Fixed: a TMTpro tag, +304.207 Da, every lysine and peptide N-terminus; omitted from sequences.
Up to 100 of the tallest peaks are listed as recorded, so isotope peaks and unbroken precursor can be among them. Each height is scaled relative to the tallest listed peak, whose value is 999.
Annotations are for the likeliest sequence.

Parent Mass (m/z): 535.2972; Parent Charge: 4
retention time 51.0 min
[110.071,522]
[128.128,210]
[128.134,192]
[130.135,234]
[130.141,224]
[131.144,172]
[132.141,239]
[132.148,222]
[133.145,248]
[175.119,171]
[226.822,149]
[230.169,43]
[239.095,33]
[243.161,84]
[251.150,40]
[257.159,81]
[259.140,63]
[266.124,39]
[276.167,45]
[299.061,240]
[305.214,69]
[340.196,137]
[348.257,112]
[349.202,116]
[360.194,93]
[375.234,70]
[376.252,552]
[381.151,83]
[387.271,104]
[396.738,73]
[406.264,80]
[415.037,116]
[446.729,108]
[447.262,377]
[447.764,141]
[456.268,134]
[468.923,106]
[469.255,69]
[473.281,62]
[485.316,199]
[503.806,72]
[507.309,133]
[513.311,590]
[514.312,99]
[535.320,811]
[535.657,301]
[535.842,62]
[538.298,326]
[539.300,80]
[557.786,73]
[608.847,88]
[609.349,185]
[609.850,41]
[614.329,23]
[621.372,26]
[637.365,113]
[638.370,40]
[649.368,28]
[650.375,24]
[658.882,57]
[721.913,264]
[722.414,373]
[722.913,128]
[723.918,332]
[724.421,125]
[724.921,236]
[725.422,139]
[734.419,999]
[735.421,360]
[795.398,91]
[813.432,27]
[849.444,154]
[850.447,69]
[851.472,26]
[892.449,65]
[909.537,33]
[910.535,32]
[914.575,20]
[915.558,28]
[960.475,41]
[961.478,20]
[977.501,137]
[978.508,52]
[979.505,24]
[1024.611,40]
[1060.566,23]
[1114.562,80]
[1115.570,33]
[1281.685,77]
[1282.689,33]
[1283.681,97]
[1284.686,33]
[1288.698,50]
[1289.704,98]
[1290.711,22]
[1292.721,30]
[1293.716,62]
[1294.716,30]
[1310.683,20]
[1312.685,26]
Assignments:
175.119  y1
276.167  y2
375.234  y3
538.298  y4
637.365  y5
734.419  y6
849.444  y7
977.501  y8
1114.562  y9
557.786  y9^2
614.329  y10^2
813.432  y14^2
376.252  b1
513.311  b2
257.159  b2^2
349.202  b4^2
456.268  b6^2
1024.611  b7
468.923  b10^3
259.140  y2-17
960.475  y8-17
1310.683  y11-18
340.196  b4-18^2
396.738  b5-18^2
447.262  b6-18^2
503.806  b7-18^2
348.257  a1
485.316  a2
251.150  LH internal
266.124  HQ internal
360.194  PVY internal
381.151  HQD internal
649.368  PSLTLH internal
110.071  H immonium
305.214  tag ion
128.128  reporter ion
128.134  reporter ion
130.135  reporter ion
130.141  reporter ion
131.144  reporter ion
132.141  reporter ion
132.148  reporter ion
133.145  reporter ion
447.764  b6-18^2 isotope
469.255  b10^3 isotope
514.312  b2 isotope
539.300  y4 isotope
638.370  y5 isotope
650.375  PSLTLH internal isotope
735.421  y6 isotope
850.447  y7 isotope
961.478  y8-17 isotope
978.508  y8 isotope
979.505  y8 2nd isotope
1115.570  y9 isotope
Ranked matches:
  AHPSLTLHQDPVYVTR [99%]
Molecular formula: C90[13C]7H153N25[15N]2O27 | Calculated monoisotopic mass: 2137.1605 Da | Mass error: -0.4 ppm | Explained intensity: 62%

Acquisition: Protein cleavage by trypsin. MS used: Orbitrap Fusion Lumos.